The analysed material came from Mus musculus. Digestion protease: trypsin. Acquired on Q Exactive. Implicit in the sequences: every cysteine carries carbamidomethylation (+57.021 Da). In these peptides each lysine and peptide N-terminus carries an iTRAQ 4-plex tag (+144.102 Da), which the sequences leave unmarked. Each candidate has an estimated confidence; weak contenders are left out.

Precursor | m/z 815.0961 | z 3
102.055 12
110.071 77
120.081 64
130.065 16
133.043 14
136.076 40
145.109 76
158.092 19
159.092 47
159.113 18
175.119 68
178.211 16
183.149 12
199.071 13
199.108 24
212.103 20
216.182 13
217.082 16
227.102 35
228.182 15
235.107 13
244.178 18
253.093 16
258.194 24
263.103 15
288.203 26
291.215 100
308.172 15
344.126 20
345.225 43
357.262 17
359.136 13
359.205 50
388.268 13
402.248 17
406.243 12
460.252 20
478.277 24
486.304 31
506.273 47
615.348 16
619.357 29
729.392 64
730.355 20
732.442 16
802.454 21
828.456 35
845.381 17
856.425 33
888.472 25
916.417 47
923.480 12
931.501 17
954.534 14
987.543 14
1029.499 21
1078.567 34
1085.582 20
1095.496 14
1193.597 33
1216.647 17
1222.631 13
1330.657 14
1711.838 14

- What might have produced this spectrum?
    LIDENVVSVHDFEWISQLR (prob. 99%)

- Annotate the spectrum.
  110.071: Imm-H; 145.109: cleaved tag; 175.119: y1; 729.392: b5; 120.081: Imm-F; 159.092: Imm-W; 828.456: b6; 1078.567: y8; 1193.597: y9; 486.304: b3; 288.203: y2; 258.194: b1; 802.454: y6; 158.092: y1-NH3; 931.501: y7; 615.348: b4; 1330.657: y10; 102.055: Imm-E

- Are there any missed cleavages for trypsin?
  No, none.

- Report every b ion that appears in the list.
  b1, b3, b4, b5 and b6.